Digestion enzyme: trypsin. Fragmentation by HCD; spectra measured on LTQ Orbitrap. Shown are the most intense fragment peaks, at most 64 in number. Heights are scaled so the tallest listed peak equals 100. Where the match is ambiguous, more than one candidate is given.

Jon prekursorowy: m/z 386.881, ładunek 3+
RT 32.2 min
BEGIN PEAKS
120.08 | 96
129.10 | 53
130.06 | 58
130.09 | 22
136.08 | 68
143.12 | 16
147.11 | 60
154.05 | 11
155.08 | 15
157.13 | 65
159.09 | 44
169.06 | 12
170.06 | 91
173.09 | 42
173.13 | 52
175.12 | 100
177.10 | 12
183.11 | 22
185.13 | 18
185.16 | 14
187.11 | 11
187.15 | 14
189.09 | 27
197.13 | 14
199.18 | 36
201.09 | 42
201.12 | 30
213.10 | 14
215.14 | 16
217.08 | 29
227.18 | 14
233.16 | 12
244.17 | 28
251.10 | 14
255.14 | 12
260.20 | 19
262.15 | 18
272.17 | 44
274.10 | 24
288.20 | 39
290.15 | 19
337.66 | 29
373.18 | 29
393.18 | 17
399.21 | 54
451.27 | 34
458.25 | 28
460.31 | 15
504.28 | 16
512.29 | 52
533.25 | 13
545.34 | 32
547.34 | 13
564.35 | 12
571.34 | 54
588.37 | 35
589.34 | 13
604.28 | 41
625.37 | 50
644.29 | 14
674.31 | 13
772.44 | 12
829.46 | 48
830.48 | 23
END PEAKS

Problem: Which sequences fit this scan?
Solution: LSEGFLIHSR (confidence 99%)

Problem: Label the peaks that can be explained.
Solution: 175.12 = y1, 262.15 = y2, 399.21 = y3, 512.29 = y4, 625.37 = y5, 772.44 = y6, 829.46 = y7, 201.12 = b2, 183.11 = b2-H2O, 173.13 = a2, 274.10 = SEG internal, 451.27 = LIHS internal, 120.08 = imm(F)